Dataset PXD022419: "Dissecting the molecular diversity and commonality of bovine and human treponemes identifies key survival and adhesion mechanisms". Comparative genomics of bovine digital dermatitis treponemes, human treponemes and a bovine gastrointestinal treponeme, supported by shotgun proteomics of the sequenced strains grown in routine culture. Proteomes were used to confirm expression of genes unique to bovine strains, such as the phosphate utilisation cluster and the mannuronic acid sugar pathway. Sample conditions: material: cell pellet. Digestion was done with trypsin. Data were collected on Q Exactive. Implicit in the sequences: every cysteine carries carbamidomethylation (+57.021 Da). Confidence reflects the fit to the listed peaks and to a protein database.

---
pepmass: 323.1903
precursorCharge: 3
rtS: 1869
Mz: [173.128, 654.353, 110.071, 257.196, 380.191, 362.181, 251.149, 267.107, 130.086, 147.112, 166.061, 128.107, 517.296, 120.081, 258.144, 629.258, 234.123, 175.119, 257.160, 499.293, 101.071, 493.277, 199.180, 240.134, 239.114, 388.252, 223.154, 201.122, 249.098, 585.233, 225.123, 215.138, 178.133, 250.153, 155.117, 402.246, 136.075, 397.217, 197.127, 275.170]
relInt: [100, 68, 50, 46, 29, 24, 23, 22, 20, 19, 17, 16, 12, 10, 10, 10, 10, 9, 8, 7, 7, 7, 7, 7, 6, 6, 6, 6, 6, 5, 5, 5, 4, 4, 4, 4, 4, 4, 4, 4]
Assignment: SIIHELQK, 99%
Modifications: none; Mass error: -0.8 ppm; Share of listed intensity explained: 70%; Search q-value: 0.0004
Annotation:
m/z 147.112: y1 +K
m/z 275.170: y2 +Q
m/z 388.252: y3 +L
m/z 517.296: y4 +E
m/z 654.353: y5 +H
m/z 201.122: b2 +SI
m/z 130.086: y1-NH3
m/z 257.160: y2-H2O
m/z 258.144: y2-NH3
m/z 173.128: a2
m/z 223.154: int. IH-CO
m/z 239.114: int. HE-CO
m/z 249.098: int. HE-H2O
m/z 251.149: int. IH
m/z 267.107: int. HE
m/z 362.181: int. IHE-H2O
m/z 380.191: int. IHE
m/z 493.277: int. IIHE
m/z 101.071: Q immonium
m/z 110.071: H immonium